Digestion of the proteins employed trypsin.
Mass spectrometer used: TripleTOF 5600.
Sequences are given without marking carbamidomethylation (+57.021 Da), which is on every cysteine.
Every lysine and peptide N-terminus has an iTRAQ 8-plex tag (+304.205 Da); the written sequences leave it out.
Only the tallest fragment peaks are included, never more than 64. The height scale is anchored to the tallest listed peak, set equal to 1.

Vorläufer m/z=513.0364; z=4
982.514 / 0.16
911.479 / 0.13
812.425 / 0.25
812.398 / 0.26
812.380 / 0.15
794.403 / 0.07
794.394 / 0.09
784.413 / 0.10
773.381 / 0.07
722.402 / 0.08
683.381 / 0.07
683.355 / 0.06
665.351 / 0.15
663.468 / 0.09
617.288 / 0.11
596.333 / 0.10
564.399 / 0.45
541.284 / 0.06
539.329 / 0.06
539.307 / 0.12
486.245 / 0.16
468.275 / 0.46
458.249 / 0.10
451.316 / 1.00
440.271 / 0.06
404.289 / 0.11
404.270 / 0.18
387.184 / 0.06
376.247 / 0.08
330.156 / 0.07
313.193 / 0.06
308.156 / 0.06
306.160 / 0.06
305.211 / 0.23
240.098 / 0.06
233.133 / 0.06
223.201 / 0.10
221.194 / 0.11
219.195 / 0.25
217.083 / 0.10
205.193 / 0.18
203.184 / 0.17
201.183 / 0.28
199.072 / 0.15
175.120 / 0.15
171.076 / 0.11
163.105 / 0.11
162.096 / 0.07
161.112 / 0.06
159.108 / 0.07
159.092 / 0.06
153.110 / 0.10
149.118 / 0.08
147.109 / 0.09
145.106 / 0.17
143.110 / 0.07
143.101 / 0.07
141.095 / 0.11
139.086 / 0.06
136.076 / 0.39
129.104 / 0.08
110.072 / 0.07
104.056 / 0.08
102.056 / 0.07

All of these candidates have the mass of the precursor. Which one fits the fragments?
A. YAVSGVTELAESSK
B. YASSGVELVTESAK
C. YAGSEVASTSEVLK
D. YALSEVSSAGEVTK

C, which is YAGSEVASTSEVLK.

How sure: 0.99
Fragment annotation:
136.076  immonium Y
305.211  intact tag
387.184  internal SEVA
440.271  y5^2
451.316  y1
468.275  b1
539.307  b2
564.399  y2
596.333  b3
663.468  y3
665.351  b4-H2O
683.355  b4
784.413  a5
794.403  b5-H2O
812.398  b5
911.479  b6
982.514  b7